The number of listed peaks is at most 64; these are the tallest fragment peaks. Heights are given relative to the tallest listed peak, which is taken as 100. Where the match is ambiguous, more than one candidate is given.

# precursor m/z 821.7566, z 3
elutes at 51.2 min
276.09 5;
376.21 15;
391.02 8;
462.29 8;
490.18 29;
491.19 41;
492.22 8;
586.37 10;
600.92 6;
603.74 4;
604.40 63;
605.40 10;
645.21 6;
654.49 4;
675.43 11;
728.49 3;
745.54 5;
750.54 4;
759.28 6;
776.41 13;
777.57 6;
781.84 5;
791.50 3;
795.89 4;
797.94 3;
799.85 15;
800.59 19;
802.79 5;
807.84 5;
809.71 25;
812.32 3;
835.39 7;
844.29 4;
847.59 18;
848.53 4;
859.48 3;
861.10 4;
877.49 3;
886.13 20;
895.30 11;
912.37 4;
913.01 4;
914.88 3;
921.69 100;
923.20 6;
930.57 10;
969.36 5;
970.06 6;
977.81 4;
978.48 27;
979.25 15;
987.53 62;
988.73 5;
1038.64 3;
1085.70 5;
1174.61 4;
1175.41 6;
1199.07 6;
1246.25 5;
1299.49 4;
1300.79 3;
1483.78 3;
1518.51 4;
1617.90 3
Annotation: 376.21 is y1 +K[+229.1629]; 491.19 is y2 +D; 604.40 is y3 +L; 675.43 is y4 +A; 776.41 is y5 +T; 847.59 is y6 +A; 802.79 is y15²⁺; 987.53 is y20²⁺; 276.09 is b2 +FQ; 391.02 is b3 +D; 490.18 is b4 +V; 859.48 is b9; 1174.61 is b12 +ESV; 844.29 is b19²⁺; 930.57 is b21²⁺ +TA; 586.37 is y3-H2O; 799.85 is b18-H2O²⁺; 835.39 is b19-H2O²⁺; 886.13 is b20-H2O²⁺; 921.69 is b21-H2O²⁺; 895.30 is y18²⁺ or b20²⁺; 492.22 is y2 iso1; 605.40 is y3 iso1; 777.57 is y5 iso1; 848.53 is y6 iso1
Interpretation: FQDVPSAGGESVAGGGTVATALDK[+229.1629]
Probability: 99%
Mods: a TMT 6/10/11-plex tag on K24 | Error: -0.5 ppm | Matched intensity: 66% | Cleavages seen: 11 of 23 | Protein's organism: Mus musculus

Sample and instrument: Species in the dataset: Homo sapiens and Mus musculus. Conditions of this sample: material: sorted blood reticulocytes; method: TMT multiplexed, SPS-MS3 with FAIMS; fraction: BPRP fraction 08. Proteins were cut into peptides with trypsin. The peptide ions were fragmented by CID. Low-resolution MS/MS; allow 0.5 m/z on fragment masses.